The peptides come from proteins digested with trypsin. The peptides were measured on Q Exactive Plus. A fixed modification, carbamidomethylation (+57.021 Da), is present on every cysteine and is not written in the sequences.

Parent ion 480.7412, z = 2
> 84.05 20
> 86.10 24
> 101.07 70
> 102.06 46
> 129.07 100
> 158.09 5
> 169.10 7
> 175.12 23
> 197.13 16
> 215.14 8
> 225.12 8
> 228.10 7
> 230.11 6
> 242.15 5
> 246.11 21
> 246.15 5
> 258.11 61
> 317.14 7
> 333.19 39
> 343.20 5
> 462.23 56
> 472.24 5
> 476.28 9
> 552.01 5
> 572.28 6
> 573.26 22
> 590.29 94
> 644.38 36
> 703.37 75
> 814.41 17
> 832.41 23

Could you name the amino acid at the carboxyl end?
Arginine [R].

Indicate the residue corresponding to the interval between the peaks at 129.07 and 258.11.
The interval measures 129.04 and matches glutamate (E), residue mass 129.04.

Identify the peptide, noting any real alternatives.
GAELQESAR - very high

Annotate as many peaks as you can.
y1 +R = 175.12, y2 +A = 246.15, y3 +S = 333.19, y4 +E = 462.23, y5 +Q = 590.29, y6 +L = 703.37, y7 +E = 832.41, b2 +GA = 129.07, b3 +E = 258.11, y1-NH3 = 158.09, y5-H2O = 572.28, y5-NH3 = 573.26, y7-H2O = 814.41, a2 = 101.07, a3 = 230.11, int. LQ = 242.15, imm(E-H2O) = 84.05, imm(L/I) = 86.10, imm(E) = 102.06

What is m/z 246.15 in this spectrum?
m/z 246.15 is y2: the last 2 residues (AR), charge 1+.